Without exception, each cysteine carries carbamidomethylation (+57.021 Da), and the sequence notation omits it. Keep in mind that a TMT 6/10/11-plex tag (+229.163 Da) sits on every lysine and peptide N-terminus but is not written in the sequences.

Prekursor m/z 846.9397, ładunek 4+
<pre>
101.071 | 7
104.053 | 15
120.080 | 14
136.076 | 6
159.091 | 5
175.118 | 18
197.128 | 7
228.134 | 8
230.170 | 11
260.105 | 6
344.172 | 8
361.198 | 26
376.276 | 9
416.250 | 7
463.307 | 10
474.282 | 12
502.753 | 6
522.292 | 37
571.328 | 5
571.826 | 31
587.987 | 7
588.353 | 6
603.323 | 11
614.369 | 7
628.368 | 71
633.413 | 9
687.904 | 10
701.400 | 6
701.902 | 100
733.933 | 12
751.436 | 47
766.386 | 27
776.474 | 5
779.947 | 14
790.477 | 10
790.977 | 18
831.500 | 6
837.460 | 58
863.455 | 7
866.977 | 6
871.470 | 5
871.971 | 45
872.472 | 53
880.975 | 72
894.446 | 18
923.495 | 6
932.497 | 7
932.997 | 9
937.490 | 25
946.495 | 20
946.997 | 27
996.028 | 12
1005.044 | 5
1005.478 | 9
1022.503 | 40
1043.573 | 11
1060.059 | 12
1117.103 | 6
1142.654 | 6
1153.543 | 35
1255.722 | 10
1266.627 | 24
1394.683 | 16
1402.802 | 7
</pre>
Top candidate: DKEPDVLFVGDSMVQLMQQYEIWR
Posterior probability: 99%
Lower-ranked matches: n/a
PTMs: only the fixed ones | Formula: C147[13C]8H240N34[15N]2O44S2 | Calculated monoisotopic mass: 3383.7300 Da | Matched intensity: 85% | Backbone bonds with an ion: 20 of 23 | From protein: Platelet-activating factor acetylhydrolase IB subunit alpha2 (PAFAH1B2, A0ABI8AD62) | Location: 53-76 | Measured neutral mass: 3383.730 Da
Assignments:
101.071 imm Q
104.053 imm M
120.080 imm F
136.076 imm Y
159.091 imm W
175.118 y1
228.134 int(VQ)
230.170 whole tag
260.105 int(MQ)
344.172 y2-17
361.198 y2
416.250 b3(2+)
474.282 y3
502.753 y7-18(2+)
522.292 b5(2+)
571.826 b6(2+)
603.323 y4
628.368 b7(2+)
701.902 b8(2+)
751.436 b9(2+)
766.386 y5
779.947 b10(2+)
831.500 b3
837.460 b11(2+)
871.971 b12-18(2+)
872.472 b12-18(2+) isotope
880.975 b12(2+)
894.446 y6
937.490 b13-18(2+)
946.495 b13(2+)
946.997 b13(2+) isotope
996.028 b14(2+)
1005.478 y7-17
1022.503 y7
1043.573 b5
1060.059 b15(2+)
1142.654 b6
1153.543 y8
1255.722 b7
1266.627 y9
1394.683 y10
1402.802 b8

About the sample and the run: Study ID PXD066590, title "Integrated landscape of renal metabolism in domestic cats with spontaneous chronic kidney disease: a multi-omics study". The sample derives from Felis catus. Proteins were digested with trypsin. Data were collected on Orbitrap Fusion Lumos.